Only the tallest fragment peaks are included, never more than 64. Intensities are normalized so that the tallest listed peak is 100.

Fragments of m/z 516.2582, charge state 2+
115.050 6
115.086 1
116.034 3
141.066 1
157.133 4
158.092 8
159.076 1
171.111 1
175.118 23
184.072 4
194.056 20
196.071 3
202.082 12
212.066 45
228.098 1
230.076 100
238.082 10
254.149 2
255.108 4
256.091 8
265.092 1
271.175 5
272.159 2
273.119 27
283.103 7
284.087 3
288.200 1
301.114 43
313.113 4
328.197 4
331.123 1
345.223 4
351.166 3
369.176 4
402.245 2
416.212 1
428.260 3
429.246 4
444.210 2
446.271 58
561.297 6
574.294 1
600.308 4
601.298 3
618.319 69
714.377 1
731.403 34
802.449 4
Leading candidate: (fo)-SNALGDTGLR
Assignment confidence: fairly high
Intensity explained: 85% | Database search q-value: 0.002 | Protein match: NACHT, LRR and PYD domains-containing protein 3 (Nlrp3, Q8R4B8) | Protein's organism: Mus musculus | Measured neutral mass: 1030.502 Da | Order not fixed by the main ion series: none
Peak annotations: 116.034 is b1 | 141.066 is internal TG-H2O | 158.092 is y1-NH3 | 159.076 is internal TG | 171.111 is internal LG | 175.118 is y1 | 202.082 is a2 | 212.066 is b2-H2O | 230.076 is b2 | 254.149 is internal TGL-H2O | 271.175 is y2-NH3 | 272.159 is internal TGL | 273.119 is a3 | 283.103 is b3-H2O | 284.087 is b3-NH3 | 288.200 is y2 | 301.114 is b3 | 328.197 is y3-NH3 | 331.123 is internal GDTG | 345.223 is y3 | 428.260 is y4-H2O | 429.246 is y4-NH3 | 446.271 is y4 | 561.297 is y5 | 600.308 is y6-H2O | 601.298 is y6-NH3 | 618.319 is y6 | 714.377 is y7-NH3 | 731.403 is y7

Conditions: Organism of origin: Mus musculus. The peptides come from proteins digested with trypsin. These are HCD spectra acquired on Q Exactive HF.